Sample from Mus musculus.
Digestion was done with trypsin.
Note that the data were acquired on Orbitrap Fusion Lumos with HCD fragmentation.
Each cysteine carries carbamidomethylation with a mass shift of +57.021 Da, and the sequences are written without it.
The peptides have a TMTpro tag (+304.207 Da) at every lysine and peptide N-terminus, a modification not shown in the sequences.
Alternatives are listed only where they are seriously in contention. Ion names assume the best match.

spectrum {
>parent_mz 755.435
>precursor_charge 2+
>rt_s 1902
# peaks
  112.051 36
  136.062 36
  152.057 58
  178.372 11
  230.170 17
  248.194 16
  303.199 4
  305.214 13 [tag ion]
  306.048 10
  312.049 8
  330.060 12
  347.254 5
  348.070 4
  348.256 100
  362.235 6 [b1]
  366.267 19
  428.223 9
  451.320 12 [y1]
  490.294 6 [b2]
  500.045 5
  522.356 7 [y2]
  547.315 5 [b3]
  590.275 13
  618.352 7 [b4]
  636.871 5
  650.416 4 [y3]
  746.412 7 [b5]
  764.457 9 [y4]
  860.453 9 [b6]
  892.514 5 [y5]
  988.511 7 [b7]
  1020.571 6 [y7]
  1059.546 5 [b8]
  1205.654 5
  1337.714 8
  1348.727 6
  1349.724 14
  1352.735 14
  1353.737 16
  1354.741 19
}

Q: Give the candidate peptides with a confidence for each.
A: GQGAQNQAK
Confidence: very high

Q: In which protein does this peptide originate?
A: Ribosome-binding protein 1 (Rrbp1, Q99PL5), residues 201 to 209.

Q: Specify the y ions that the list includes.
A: y1, y2, y3, y4, y5 and y7.

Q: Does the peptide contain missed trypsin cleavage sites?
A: Missed sites: 0.

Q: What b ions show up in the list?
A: b1, b2, b3, b4, b5, b6, b7 and b8.